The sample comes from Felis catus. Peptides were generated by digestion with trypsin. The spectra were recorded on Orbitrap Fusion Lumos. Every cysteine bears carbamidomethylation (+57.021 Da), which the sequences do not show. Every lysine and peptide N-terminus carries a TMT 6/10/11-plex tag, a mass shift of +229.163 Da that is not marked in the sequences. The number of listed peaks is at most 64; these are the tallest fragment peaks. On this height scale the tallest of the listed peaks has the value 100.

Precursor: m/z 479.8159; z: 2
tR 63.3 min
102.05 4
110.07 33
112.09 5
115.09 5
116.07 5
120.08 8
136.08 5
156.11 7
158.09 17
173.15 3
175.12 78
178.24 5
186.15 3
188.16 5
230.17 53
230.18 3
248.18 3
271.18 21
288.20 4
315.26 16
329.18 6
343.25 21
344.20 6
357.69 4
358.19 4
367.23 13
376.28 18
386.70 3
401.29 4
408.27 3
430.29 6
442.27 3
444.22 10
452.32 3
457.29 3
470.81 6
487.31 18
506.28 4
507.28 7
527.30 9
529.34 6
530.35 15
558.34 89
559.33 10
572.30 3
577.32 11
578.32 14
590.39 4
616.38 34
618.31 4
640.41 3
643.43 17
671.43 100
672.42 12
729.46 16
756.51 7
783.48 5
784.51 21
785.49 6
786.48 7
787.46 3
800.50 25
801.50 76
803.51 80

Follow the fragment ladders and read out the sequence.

The precursor's neutral mass is 957.617 Da, given m/z 479.8159 and charge 2+.

From the C-terminus, the y series, with water plus one proton (19.018) as its origin:
y1 175.12: +156.10 = R
y2 288.20: +113.08 = L/I
y3 401.29: +113.09 = L/I
y ion 529.34: +128.05 = a gap (could be Q, or A + G, in either order)
y ion 616.38: +87.04 = S
Between the last y ion and the whole peptide (MH+): 342.24 = L/I with the terminal +229.16

Start at 1.007 (a proton) and follow the b series from the N-terminus:
b1 343.25: +342.24 = L/I with the terminal +229.16
b2 430.29: +87.04 = S
b3 487.31: +57.02 = G
b4 558.34: +71.03 = A
b5 671.43: +113.09 = L/I
b6 784.51: +113.08 = L/I
Taking water and the last b ion from MH+ leaves 156.10 = R

We match the spectrum to LSGALLR, calculated mass 957.617 Da. The ladders do not distinguish L from I.

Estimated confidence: 0.95
Annotated peaks: 175.12 is y1, 288.20 is y2, 401.29 is y3, 529.34 is y5, 616.38 is y6, 343.25 is b1, 430.29 is b2, 487.31 is b3, 558.34 is b4, 671.43 is b5, 784.51 is b6, 158.09 is y1-NH3, 271.18 is y2-NH3, 315.26 is a1, 530.35 is a4, 643.43 is a5, 756.51 is a6, 470.81 is precursor-H2O^2, 329.18 is internal SGAL, 112.09 is immonium R-NH3, 230.17 is intact tag